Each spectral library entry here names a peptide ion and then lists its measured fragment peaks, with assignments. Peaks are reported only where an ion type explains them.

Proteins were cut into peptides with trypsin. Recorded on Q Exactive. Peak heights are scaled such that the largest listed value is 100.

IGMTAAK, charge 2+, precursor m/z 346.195
101.107 Th, 2 (immonium K); 104.053 Th, 18 (immonium M); 129.103 Th, 35 (y1-H2O); 130.087 Th, 22 (y1-NH3); 143.118 Th, 11 (a2); 145.097 Th, 8 (int(TA-CO)); 147.113 Th, 36 (y1); 155.081 Th, 4 (int(TA-H2O)); 171.113 Th, 11 (b2); 173.093 Th, 16 (int(TA));
189.070 Th, 16 (int(GM)); 200.140 Th, 11 (y2-H2O); 201.123 Th, 2 (y2-NH3); 215.086 Th, 9 (int(MT-H2O)); 218.151 Th, 46 (y2); 226.120 Th, 2 (int(TAA-H2O)); 233.095 Th, 5 (int(MT)); 244.130 Th, 6 (int(TAA)); 272.107 Th, 39 (int(GMT-H2O)); 286.123 Th, 12 (int(MTA-H2O));
289.188 Th, 33 (y3); 290.117 Th, 31 (int(GMT)); 304.133 Th, 2 (int(MTA)); 361.155 Th, 15 (int(GMTA)); 372.223 Th, 3 (y4-H2O); 375.170 Th, 2 (int(MTAA)); 390.236 Th, 37 (y4); 521.277 Th, 13 (y5); 560.285 Th, 4 (y6-H2O); 578.298 Th, 100 (y6)
Certainty: very strong

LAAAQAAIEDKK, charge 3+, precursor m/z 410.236
101.108 Th, 4 (immonium K); 115.087 Th, 42 (int(AA-CO)); 129.103 Th, 100 (y1-H2O); 129.595 Th, 4 (y2-NH3++); 130.087 Th, 15 (y1-NH3); 143.082 Th, 53 (int(AA)); 147.113 Th, 21 (y1); 157.134 Th, 67 (a2); 172.109 Th, 8 (int(AQ-CO)); 185.129 Th, 45 (b2);
200.103 Th, 37 (int(AQ)); 214.119 Th, 12 (int(AAA)); 215.140 Th, 5 (int(IE-CO)); 243.136 Th, 5 (int(IE)); 244.130 Th, 25 (int(DK)); 256.166 Th, 25 (b3); 257.197 Th, 9 (y2-H2O); 258.181 Th, 4 (y2-NH3); 271.140 Th, 30 (int(AAQ)); 275.208 Th, 58 (y2);
299.207 Th, 4 (a4); 327.204 Th, 12 (b4); 342.178 Th, 15 (int(AAAQ)); 355.161 Th, 9 (int(EDK-H2O)); 358.161 Th, 9 (int(IED)); 373.171 Th, 10 (int(EDK)); 390.237 Th, 25 (y3); 438.234 Th, 7 (b5-NH3); 442.746 Th, 8 (y8-H2O++); 443.239 Th, 11 (y8-NH3++);
455.264 Th, 5 (b5); 501.269 Th, 17 (y4-H2O); 519.279 Th, 29 (y4); 526.298 Th, 5 (b6); 632.362 Th, 26 (y5); 703.402 Th, 30 (y6); 774.437 Th, 48 (y7); 821.461 Th, 8 (b9-H2O); 885.476 Th, 12 (y8-NH3); 902.496 Th, 4 (y8)
Certainty: very strong

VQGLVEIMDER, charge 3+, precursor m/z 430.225
101.070 Th, 3 (immonium Q); 102.056 Th, 20 (immonium E); 104.054 Th, 16 (immonium M); 112.088 Th, 3 (immonium R-NH3); 143.118 Th, 6 (int(GL-CO)); 158.093 Th, 8 (y1-NH3); 171.113 Th, 5 (int(GL)); 175.119 Th, 35 (y1); 186.088 Th, 7 (int(QG)); 201.124 Th, 3 (int(VE-CO));
211.108 Th, 7 (b2-NH3); 217.082 Th, 4 (int(DE-CO)); 219.080 Th, 2 (int(MD-CO)); 228.135 Th, 19 (b2); 229.119 Th, 5 (int(VE)); 245.078 Th, 4 (int(DE)); 247.074 Th, 3 (int(MD)); 268.130 Th, 2 (b3-NH3); 270.182 Th, 8 (int(GLV)); 285.156 Th, 37 (b3);
287.134 Th, 6 (y2-NH3); 299.172 Th, 12 (int(QGL)); 304.162 Th, 100 (y2); 370.246 Th, 11 (a4); 380.229 Th, 2 (b4-H2O); 381.214 Th, 7 (b4-NH3); 398.242 Th, 12 (b4); 399.227 Th, 4 (int(GLVE)); 402.164 Th, 3 (y3-NH3); 419.189 Th, 26 (y3);
497.310 Th, 2 (b5); 550.230 Th, 37 (y4); 663.313 Th, 15 (y5); 774.345 Th, 4 (y6-H2O); 792.355 Th, 3 (y6)
Certainty: very strong